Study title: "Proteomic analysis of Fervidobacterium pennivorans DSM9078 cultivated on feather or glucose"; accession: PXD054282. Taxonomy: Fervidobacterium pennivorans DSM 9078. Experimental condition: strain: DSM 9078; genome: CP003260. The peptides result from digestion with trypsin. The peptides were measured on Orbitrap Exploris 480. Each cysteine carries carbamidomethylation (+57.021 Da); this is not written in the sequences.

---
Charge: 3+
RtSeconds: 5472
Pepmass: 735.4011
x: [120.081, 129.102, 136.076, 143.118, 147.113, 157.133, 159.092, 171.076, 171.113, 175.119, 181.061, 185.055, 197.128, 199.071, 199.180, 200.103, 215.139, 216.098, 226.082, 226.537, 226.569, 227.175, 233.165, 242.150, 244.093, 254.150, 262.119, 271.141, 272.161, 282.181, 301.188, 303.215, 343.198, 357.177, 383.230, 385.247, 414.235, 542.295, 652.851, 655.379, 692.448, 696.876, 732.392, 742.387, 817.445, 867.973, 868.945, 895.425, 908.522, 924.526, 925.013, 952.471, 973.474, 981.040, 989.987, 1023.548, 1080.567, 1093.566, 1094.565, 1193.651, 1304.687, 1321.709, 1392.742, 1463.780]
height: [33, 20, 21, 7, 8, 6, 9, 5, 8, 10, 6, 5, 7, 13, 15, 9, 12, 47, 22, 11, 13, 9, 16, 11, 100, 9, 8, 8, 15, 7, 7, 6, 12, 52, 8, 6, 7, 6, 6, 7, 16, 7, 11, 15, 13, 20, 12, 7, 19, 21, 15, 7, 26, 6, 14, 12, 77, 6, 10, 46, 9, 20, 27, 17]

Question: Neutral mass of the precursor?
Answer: Multiplying (m/z − 1.00728) by 3 gives a neutral mass of 2203.181 Da.

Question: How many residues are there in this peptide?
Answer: Number of residues: 20.

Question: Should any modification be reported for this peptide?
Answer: No, nothing to report.

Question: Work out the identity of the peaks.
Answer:
147.113	y_1 +K
303.215	y_2 +R
692.448	y_5 +YLL
908.522	y_7 +TD
1023.548	y_8 +D
1080.567	y_9 +G
1193.651	y_10 +I
1321.709	y_11 +Q
1392.742	y_12 +A
696.876	y_12²⁺
1463.780	y_13 +A
732.392	y_13²⁺
817.445	y_15²⁺ +GL
867.973	y_16²⁺ +T
924.526	y_17²⁺ +L
244.093	b_2 +NE
357.177	b_3 +I
129.102	y_1-H2O
1304.687	y_11-NH3
652.851	y_11-NH3²⁺
226.082	b_2-H2O
216.098	a_2
143.118	int(GL-CO)
171.113	int(GL)
197.128	int(LT-H2O)
199.180	int(IL-CO)
200.103	int(AQ)
215.139	int(LT)
227.175	int(IL)
242.150	int(QI)
254.150	int(LTG-H2O)
271.141	int(AAQ)
272.161	int(LTG)
343.198	int(TGLA)
385.247	int(ILTG)
136.076	Imm-Y

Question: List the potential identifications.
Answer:
1) NEILTGLAAQIGDTDYLLRK [99%]